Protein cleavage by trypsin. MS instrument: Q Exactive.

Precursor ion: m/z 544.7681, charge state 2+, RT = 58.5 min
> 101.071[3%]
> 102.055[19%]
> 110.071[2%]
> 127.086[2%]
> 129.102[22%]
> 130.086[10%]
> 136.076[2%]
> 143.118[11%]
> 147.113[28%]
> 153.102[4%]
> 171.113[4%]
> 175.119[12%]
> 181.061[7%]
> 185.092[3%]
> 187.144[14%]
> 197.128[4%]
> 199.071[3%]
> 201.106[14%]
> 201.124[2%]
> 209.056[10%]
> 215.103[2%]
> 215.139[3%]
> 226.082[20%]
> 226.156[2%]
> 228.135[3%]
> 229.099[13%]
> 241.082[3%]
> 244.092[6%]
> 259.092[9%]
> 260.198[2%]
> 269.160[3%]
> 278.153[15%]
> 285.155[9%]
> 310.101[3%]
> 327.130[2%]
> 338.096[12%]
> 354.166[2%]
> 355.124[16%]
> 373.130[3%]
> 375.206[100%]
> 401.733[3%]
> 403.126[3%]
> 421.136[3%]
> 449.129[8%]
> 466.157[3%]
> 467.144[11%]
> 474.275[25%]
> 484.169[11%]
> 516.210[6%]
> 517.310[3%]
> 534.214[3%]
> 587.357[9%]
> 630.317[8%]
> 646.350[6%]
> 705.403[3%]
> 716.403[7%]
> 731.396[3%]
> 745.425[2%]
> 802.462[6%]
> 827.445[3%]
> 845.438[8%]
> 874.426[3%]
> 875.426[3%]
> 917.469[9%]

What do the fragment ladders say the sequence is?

The precursor appears at m/z 544.7681 with charge 2+; its neutral mass is 1087.522 Da.

y ladder from the C-terminus, baseline water + proton = 19.018:
y1 147.113: +128.095 = K
y2 278.153: +131.040 = M
y3 375.206: +97.053 = P
y4 474.275: +99.069 = V
y5 587.357: +113.082 = L/I
y6 716.403: +129.046 = E
y7 845.438: +129.035 = E
Spacing between the final y ion and MH+: 243.09 = maybe D + Q, or E + N, or G + W; order not shown

In the b series, reading runs from the N-terminus and begins at a proton (1.007):
b2 244.092: +243.085 = maybe D + Q, or E + N, or G + W; order not shown
b3 373.130: +129.038 = E

From these steps alone: [243.085]EELVPMK. I and L are not distinguished.

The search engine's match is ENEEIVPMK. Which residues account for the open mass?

243.085 Da is EN, whose residues add up to 243.086.
The whole peptide comes to 1087.522 Da, against 1087.522 measured.

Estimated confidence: 0.99
Annotated peaks:
375.206: y3
147.113: y1
474.275: y4
129.102: y1-H2O
226.082: b2-H2O
102.055: a1
355.124: b3-H2O
278.153: y2
201.106: int(PM-CO)
229.099: int(PM)
484.169: b4-H2O
130.086: y1-NH3
259.092: int(EE)
587.357: y5
845.438: y7
716.403: y6
244.092: b2
197.128: int(VP)
373.130: b3
241.082: int(EE-H2O)